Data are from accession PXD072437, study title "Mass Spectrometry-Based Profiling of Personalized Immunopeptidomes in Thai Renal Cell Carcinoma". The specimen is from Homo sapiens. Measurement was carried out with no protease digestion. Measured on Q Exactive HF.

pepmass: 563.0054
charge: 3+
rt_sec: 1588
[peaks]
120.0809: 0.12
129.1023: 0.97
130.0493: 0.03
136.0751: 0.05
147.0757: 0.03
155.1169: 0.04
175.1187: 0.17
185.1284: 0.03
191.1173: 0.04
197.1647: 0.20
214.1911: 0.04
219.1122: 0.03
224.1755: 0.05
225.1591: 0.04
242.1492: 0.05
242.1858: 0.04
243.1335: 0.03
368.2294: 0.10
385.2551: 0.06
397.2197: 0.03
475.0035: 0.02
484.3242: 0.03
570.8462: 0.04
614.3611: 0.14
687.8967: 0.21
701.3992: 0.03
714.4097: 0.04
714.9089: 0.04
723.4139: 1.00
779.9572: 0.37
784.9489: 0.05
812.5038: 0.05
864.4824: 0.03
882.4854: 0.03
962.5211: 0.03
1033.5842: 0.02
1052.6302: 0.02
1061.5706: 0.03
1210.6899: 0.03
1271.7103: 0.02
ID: KIAFSATRTINVPLR
Confidence: near certain
Matched intensity: 62%; Backbone bonds with an ion: 9 of 14; From protein: Complement C1q subcomponent subunit B (C1QB, P02746); Position in protein: 121-135; Taxon: Homo sapiens; Observed mass: 1685.994 Da
Labelled peaks:
m/z 723.4139: y13^2
m/z 779.9572: y14^2
m/z 687.8967: y12^2
m/z 175.1187: y1
m/z 614.3611: y11^2
m/z 120.0809: immonium F
m/z 368.2294: y3-17
m/z 385.2551: y3
m/z 224.1755: b2-18
m/z 812.5038: y7
m/z 242.1858: b2
m/z 225.1591: b2-17
m/z 714.9089: y13-18^2 13C
m/z 570.8462: y10^2
m/z 191.1173: internal-AF-28
m/z 214.1911: a2
m/z 714.4097: y13-18^2
m/z 219.1122: internal-AF
m/z 1210.6899: y11-17
m/z 484.3242: y4
m/z 185.1284: internal-IA
m/z 701.3992: b7-18
m/z 1052.6302: y9-17